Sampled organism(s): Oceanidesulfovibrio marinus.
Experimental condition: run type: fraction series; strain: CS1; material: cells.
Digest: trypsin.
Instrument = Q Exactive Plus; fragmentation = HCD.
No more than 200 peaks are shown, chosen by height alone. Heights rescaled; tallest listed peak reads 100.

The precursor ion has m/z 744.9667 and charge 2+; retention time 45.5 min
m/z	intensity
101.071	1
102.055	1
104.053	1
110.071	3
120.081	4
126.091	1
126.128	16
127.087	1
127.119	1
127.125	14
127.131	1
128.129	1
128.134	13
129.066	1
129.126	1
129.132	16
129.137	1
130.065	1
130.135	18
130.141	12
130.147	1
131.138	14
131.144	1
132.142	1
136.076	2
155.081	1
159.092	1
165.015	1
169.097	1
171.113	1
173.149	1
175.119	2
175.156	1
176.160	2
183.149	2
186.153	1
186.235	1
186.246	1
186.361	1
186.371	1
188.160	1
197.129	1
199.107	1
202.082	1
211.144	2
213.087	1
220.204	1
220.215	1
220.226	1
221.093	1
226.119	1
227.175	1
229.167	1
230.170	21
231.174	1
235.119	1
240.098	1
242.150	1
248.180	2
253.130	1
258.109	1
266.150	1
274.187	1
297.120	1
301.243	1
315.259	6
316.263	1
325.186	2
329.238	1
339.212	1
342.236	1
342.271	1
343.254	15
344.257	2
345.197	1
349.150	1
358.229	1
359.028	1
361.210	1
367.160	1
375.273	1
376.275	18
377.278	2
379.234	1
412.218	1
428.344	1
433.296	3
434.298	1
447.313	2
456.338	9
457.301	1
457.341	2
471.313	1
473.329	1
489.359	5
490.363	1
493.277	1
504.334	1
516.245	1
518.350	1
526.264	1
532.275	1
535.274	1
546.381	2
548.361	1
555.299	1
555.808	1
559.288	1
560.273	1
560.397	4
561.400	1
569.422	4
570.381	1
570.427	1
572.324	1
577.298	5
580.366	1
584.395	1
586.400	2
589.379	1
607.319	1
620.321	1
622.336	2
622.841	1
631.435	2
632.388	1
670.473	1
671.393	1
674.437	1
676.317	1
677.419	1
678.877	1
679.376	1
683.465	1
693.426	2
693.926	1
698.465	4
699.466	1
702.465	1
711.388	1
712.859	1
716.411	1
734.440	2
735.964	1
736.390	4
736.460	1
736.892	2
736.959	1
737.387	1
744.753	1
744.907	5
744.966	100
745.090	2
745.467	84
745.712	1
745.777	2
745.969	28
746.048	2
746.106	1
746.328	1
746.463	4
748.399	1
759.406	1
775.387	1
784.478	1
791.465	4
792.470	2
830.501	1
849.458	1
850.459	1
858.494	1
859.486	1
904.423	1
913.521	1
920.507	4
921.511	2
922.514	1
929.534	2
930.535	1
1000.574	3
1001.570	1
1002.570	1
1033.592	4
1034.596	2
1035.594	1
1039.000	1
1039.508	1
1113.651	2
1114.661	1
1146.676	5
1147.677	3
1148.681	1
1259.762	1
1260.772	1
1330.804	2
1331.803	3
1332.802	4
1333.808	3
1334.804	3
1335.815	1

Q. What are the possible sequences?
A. (+229.16)-IILEC(+57.02)AAIK(+229.16)
Estimated confidence: 99%
Next best: none close

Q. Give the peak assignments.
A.
102.055	E immonium
126.128	reporter
127.119	reporter
127.125	reporter
127.131	reporter
128.129	reporter
128.134	reporter
129.126	reporter
129.132	reporter
129.137	reporter
130.135	reporter
130.141	reporter
130.147	reporter
131.138	reporter
131.144	reporter
132.142	reporter isotope
227.175	int(IL)
230.170	cleaved tag
231.174	cleaved tag isotope
315.259	a(1)+
316.263	a(1)+ isotope
343.254	b(1)+
344.257	b(1)+ isotope
376.275	y(1)+
377.278	y(1)+ isotope
428.344	a(2)+
456.338	b(2)+
457.341	b(2)+ isotope
489.359	y(2)+
490.363	y(2)+ isotope
516.245	int(ILEC(+57.02))
560.397	y(3)+
561.400	y(3)+ isotope
569.422	b(3)+
570.427	b(3)+ isotope
631.435	y(4)+
670.473	a(4)+
698.465	b(4)+
699.466	b(4)+ isotope
735.964	prec-H2O++
736.460	prec-H2O++ isotope
736.959	prec-H2O++ 2nd isotope
744.966	prec++
745.467	prec++ isotope
745.969	prec++ 2nd isotope
791.465	y(5)+
792.470	y(5)+ isotope
830.501	a(5)+
858.494	b(5)+
920.507	y(6)+
921.511	y(6)+ isotope
922.514	y(6)+ 2nd isotope
929.534	b(6)+
930.535	b(6)+ isotope
1000.574	b(7)+
1001.570	b(7)+ isotope
1002.570	b(7)+ 2nd isotope
1033.592	y(7)+
1034.596	y(7)+ isotope
1035.594	y(7)+ 2nd isotope
1113.651	b(8)+
1114.661	b(8)+ isotope
1146.676	y(8)+
1147.677	y(8)+ isotope
1148.681	y(8)+ 2nd isotope

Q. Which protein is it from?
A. GntR family transcriptional regulator (DQK91_20485, A0A6P1ZBS5), residues 84 to 92.